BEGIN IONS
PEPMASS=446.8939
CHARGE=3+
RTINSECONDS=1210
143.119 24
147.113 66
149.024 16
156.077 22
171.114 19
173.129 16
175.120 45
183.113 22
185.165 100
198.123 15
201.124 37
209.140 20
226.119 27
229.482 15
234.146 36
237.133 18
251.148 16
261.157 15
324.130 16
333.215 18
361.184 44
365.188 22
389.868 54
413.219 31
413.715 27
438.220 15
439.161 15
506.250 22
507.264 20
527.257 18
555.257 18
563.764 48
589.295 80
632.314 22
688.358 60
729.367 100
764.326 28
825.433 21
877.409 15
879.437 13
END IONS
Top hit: VIDGEHVIDGER (prob. 0.99)
Mods: none | Matched intensity: 40%
Annotation: y1 = 175.12 | a2 = 185.17 | GEH internal = 324.13 | y3 = 361.18 | y7++ = 413.22 | DGEH internal = 439.16 | y9++ = 506.25 | y10-NH3++ = 555.26 | y10++ = 563.76 | y5 = 589.30 | y6 = 688.36 | y7 = 825.43

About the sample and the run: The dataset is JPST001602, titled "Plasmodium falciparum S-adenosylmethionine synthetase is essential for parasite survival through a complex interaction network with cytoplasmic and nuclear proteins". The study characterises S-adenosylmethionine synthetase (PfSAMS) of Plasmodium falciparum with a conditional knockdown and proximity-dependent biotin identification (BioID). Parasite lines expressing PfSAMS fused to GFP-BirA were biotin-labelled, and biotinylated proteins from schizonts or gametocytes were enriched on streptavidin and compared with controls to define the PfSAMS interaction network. Sample details: organism: Plasmodium falciparum; strain: NF54; extract: streptavidin pull-down of biotinylated proteins; method: nanoLC-MS/MS Orbitrap Exploris 480 DDA positive mode. The proteins underwent trypsin digestion. Tandem mass spectra were obtained by HCD.